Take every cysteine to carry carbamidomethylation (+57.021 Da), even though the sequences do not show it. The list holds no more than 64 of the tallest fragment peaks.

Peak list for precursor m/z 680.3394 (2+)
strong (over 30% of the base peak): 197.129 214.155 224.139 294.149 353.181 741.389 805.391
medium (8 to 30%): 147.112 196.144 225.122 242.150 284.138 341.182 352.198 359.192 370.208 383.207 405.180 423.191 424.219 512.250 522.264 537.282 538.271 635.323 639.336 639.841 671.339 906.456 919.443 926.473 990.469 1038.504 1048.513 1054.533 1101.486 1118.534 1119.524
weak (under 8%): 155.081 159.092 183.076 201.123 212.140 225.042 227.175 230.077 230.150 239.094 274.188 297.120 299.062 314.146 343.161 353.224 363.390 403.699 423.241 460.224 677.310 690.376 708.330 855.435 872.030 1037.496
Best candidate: QLQANPWVEM[+15.9949]K
Confidence in the match: 0.99
Lower-ranked matches: none
Molecular formula: C60H94N16O18S; Calculated mass: 1358.6653 Da; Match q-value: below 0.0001; Measured neutral mass: 1358.664 Da; Order not shown by the fragments: Q1-L2
Fragment matches:
147.112  y1
159.092  immonium W
214.155  a2
224.139  b2-H2O
225.122  b2-NH3
230.150  y2-CH4SO
242.150  b2
284.138  int(PW)
294.149  y2
314.146  int(QAN)
352.198  b3-H2O
353.181  b3-NH3
359.192  y3-CH4SO
370.208  b3
383.207  int(PWV)
405.180  y3-H2O
423.191  y3
423.241  b4-H2O
424.219  b4-NH3
460.224  y7²⁺
512.250  int(PWVE)
522.264  y4
537.282  b5-H2O
538.271  b5-NH3
635.323  b6-NH3
671.339  precursor-H2O²⁺
708.330  y5
741.389  y6-CH4SO
805.391  y6
855.435  y7-CH4SO
919.443  y7
926.473  y8-CH4SO
990.469  y8
1048.513  b9-H2O
1054.533  y9-CH4SO
1101.486  y9-NH3
1118.534  y9

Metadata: Experimental condition: organism: Bdellovibrio bacteriovorus; material: cells; extract: whole cell extract; method: Q Exactive, HCD, 120 min gradient. The peptides result from digestion with trypsin. Fragmentation was carried out by HCD.